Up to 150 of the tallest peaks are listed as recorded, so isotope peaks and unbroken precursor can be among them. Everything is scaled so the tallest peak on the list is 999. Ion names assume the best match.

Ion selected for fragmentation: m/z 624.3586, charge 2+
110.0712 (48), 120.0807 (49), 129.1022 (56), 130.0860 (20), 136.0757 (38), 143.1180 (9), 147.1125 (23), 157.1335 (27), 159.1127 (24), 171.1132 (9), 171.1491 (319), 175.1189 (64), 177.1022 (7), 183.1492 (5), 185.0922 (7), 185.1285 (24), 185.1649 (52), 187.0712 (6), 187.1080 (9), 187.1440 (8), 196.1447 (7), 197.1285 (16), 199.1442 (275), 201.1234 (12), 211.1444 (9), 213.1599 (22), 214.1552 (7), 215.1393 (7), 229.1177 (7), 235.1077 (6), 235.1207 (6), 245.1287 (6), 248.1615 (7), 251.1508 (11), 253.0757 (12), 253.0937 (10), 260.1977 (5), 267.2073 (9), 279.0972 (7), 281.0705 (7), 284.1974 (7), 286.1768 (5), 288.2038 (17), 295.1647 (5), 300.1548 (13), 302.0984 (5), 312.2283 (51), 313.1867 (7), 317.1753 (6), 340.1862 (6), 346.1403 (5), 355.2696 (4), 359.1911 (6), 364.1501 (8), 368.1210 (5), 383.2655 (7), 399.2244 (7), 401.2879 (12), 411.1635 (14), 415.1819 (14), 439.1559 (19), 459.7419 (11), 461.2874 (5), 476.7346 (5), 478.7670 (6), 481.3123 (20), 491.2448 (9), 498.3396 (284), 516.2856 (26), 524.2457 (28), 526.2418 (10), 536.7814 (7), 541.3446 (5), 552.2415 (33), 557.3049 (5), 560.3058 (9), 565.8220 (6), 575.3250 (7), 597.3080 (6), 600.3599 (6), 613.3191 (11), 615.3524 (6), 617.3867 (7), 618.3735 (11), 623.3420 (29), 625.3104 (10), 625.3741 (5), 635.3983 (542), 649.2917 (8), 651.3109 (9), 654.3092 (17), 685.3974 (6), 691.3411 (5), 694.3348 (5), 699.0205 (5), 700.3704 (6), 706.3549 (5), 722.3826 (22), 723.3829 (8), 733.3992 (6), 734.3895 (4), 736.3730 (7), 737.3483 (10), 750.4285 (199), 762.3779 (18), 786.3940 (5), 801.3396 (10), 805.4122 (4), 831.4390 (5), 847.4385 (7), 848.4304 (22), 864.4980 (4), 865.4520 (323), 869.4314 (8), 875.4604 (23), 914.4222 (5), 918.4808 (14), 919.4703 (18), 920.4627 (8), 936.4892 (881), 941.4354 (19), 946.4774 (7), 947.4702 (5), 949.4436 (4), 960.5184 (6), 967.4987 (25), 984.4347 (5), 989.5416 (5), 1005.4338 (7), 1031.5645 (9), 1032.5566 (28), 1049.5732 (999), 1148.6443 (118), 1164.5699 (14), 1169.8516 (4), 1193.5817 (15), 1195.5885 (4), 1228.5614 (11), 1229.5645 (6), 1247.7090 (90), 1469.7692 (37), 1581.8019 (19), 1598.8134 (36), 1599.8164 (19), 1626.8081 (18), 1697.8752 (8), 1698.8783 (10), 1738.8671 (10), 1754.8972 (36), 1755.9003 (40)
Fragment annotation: 175.12: y1 +R; 288.20: y2 +L; 401.29: y3 +L; 498.34: y4 +P; 635.40: y5 +H; 750.43: y6 +D; 865.45: y7 +D; 936.49: y8 +A; 1049.57: y9 +I; 1148.64: y10 +V; 199.14: b2 +VV; 312.23: b3 +I; 383.27: b4 +A; 613.32: b6 +DD; 847.44: b8 +HP; 960.52: b9 +L; 481.31: y4-17; 618.37: y5-17; 733.40: y6-17; 848.43: y7-17; 918.48: y8-18; 919.47: y8-17; 459.74: y8-18(2+); 1031.56: y9-18; 1032.56: y9-17; 516.29: y9-18(2+); 565.82: y10-18(2+); 171.15: a2; 355.27: a4; 615.35: p-18(2+); 1247.71: p; 157.13: IA-28 internal; 183.15: PL-28 internal; 185.13: IA internal; 185.16: VI-28 internal; 187.07: AD internal; 211.14: PL internal; 213.16: VI internal; 235.12: HP internal; 253.09: DH internal; 284.20: VIA internal; 300.15: IAD internal; 302.10: ADD internal; 368.12: DDH internal; 415.18: IADD internal; 439.16: ADDH internal; 461.29: HPLL internal; 110.07: imm H
Interpretation: VVIADDHPLLR (0.99)
Modifications: none
Formula: C56H94N16O16
Theoretical neutral mass: 1246.7034 Da
Share of listed intensity explained: 79%
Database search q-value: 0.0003
Neutral mass: 1246.703 Da
Order not shown by the fragments: none
Likely interfering peptide: LGVEAVLDDRDERPGVK, 3+, precursor 623.33. Ions: 147.11: y1; 171.11: b2; 399.22: b4; 685.40: y6; 1469.77: y13; 1598.81: y14; 1697.88: y15; 1754.90: y16

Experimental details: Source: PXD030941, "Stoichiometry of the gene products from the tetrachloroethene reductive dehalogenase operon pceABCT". Digestion enzyme: trypsin. The mass spectrometer used for acquisition was Orbitrap Exploris 480.